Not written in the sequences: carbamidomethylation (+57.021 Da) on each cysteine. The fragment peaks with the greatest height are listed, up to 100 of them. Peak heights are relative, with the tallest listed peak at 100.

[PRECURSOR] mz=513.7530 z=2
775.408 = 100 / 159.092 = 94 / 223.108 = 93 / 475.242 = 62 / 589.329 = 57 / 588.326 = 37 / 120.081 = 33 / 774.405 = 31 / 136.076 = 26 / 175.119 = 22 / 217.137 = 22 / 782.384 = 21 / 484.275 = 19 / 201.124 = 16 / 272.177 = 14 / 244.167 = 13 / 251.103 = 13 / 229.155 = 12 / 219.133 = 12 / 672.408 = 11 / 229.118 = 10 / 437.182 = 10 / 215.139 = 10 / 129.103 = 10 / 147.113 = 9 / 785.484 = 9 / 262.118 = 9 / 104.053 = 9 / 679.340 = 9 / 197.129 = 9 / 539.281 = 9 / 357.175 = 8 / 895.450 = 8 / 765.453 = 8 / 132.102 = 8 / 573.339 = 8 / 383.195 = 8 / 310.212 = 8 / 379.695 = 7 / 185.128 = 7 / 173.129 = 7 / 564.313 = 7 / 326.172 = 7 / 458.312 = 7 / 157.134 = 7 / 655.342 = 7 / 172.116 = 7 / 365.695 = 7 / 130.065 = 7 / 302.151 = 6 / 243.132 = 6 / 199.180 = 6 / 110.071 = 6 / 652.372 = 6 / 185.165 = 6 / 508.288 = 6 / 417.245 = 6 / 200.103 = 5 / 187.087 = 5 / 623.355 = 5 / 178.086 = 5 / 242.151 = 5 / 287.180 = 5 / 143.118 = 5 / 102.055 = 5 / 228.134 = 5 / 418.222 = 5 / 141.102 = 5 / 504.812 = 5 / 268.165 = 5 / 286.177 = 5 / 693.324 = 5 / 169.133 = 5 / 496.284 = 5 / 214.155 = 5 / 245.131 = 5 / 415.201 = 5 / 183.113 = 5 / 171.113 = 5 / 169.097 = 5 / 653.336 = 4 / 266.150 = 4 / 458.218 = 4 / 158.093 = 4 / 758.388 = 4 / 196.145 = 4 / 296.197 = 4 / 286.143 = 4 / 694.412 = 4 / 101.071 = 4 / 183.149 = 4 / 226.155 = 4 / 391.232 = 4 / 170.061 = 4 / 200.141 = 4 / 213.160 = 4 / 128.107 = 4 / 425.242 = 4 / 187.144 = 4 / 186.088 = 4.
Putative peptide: MLEFDFPK
Reliability: good, 90%
Elemental formula: C49H71N9O13S; Error: +2.2 ppm; Cleavages seen: 6 of 7; Protein: Carboxynorspermidine synthase (VC_1624, Q9KRL3); Taxon: Vibrio cholerae; Precursor neutral mass: 1025.491 Da; Residues the ladder does not order: F4-D5
Explained peaks: 147.113 [y1] | 244.167 [y2] | 391.232 [y3] | 653.336 [y5] | 782.384 [y6] | 895.450 [y7] | 245.131 [b2] | 129.103 [y1-H2O] | 226.155 [y2-H2O] | 217.137 [a2] | 102.055 [imm E] | 104.053 [imm M] | 120.081 [imm F]
Probably mixed in: SYWLGGWR [z=2] - 175.119 [y1] | 251.103 [b2] | 418.222 [y3] | 437.182 [b3] | 475.242 [y4] | 588.326 [y5] | 774.405 [y6]

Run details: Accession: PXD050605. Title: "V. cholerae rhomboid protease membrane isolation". The analysed material came from Vibrio cholerae O1 biovar El Tor str. N16961. Membrane fractions of Vibrio cholerae wild type, a glpG deletion mutant and an rssP insertion mutant were compared by label-free proteomics. The aim was to find proteins that need the rhomboid proteases GlpG or RssP for membrane localization. Enzyme used for proteolysis: trypsin. Data were collected on Orbitrap Fusion Lumos.